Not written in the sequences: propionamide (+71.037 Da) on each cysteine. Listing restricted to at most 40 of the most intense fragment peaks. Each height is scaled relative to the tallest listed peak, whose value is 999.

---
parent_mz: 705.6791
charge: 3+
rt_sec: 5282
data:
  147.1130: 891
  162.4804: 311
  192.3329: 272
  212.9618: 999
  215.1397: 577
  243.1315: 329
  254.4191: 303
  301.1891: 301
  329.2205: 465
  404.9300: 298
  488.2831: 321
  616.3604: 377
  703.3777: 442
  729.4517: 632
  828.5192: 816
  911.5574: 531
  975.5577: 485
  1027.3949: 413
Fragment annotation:
  147.11 y1
  616.36 y5
  729.45 y6
  828.52 y7
  975.56 y8
  488.28 y8^2
  243.13 b2
  1027.39 b8
  911.56 y8-CH4SO
  215.14 a2
Best match: LEDDFDEYIM(ox)VIENIIK
P(correct): 90%
Modifications: oxidation on M10 | Formula: C95H147N19O33S | Theoretical neutral mass: 2114.0129 Da | Error: +1.2 ppm | Explained intensity: 61%

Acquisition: The sample was sourced from Bos taurus. The sample: strain: German Holstein; material: kidney cortex and medulla; medium: total mixed ration, 15% crude protein. The protein sample was treated with trypsin for digestion. Tandem mass spectra were obtained on Q Exactive HF.